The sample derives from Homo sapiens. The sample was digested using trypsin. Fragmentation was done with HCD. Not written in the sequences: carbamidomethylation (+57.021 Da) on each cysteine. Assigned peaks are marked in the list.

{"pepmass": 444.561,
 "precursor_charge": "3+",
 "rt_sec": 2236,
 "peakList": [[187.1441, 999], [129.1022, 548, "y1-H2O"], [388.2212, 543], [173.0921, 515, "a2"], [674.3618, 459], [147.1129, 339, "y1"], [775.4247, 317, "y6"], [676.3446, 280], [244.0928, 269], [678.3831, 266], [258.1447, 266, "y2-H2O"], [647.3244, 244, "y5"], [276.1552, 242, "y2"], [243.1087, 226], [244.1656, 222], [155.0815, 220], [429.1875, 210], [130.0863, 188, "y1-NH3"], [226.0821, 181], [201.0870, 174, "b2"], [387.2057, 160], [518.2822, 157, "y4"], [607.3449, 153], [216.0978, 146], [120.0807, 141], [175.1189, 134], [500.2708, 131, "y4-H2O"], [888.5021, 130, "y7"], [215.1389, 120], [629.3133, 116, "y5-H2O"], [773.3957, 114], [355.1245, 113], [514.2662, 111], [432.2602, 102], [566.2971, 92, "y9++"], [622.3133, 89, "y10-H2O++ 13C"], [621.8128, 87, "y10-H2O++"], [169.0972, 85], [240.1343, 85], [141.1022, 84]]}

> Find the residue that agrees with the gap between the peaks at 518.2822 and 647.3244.
It works out to 129.0422, which fits glutamate (E) (residue mass 129.0426).

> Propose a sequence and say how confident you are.
- AENELKELEQ(+0.98)K	0.99

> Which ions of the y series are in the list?
y1, y2, y4, y5, y6, y7 and y9.

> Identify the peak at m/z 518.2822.
m/z 518.2822 is labelled y4, which refers to the last 4 residues (LEQK), charge 1+.

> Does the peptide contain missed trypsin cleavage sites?
Yes, 1; the enzyme did not cut after K6.

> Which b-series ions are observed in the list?
b2.